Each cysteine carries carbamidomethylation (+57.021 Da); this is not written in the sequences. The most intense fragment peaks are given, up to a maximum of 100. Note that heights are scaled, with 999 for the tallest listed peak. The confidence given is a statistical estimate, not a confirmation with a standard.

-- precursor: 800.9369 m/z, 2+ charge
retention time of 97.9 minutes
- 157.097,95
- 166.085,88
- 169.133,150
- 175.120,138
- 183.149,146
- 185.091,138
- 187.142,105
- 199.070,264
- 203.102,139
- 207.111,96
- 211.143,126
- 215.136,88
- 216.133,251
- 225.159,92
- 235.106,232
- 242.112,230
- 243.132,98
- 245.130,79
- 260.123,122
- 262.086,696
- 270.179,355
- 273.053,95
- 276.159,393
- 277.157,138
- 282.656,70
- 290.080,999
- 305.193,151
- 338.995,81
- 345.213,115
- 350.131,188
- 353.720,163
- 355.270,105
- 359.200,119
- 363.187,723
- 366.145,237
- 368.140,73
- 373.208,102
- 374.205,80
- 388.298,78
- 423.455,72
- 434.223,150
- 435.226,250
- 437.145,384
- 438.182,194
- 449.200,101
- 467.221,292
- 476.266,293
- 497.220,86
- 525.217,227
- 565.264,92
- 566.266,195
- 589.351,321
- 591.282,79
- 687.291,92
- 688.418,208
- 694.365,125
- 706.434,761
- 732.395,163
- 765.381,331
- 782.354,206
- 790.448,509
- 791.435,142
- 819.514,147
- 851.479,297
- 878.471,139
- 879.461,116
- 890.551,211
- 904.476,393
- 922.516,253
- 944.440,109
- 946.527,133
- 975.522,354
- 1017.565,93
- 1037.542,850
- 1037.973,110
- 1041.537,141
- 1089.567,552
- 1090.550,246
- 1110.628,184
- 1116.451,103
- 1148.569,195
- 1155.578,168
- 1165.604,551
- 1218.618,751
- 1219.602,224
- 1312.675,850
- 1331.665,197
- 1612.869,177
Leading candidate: VGLLENANPLIYER
Match probability: 0.99
PTMs: none | Precursor error: -1.8 ppm | Cleavages seen: 9 of 13 | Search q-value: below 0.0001 | Neutral mass: 1599.859 Da | Residues the ladder does not order: V1-G2, P9-I11, Y12-E13
Fragment ions:
b(2)	157.097
y(1)	175.120
b(3)	270.179
y(3)	467.221
y(6)	790.448
y(7)	904.476
y(8)	975.522
y(9)	1089.567
y(10)	1218.618
Likely co-fragmented peptide: CEFQDAYVLLSEK, charge 2, m/z 801.37; its peaks: b(2) 290.080, y(3) 363.187, b(3) 437.145, y(5) 589.351, y(6) 688.418, y(7) 851.479, y(8) 922.516, y(9) 1037.542, y(10) 1165.604, y(11) 1312.675

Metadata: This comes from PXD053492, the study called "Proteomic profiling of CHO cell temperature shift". The biological material was derived from Cricetulus griseus. The protein sample was treated with trypsin for digestion. Run on Orbitrap Eclipse, fragmented with HCD.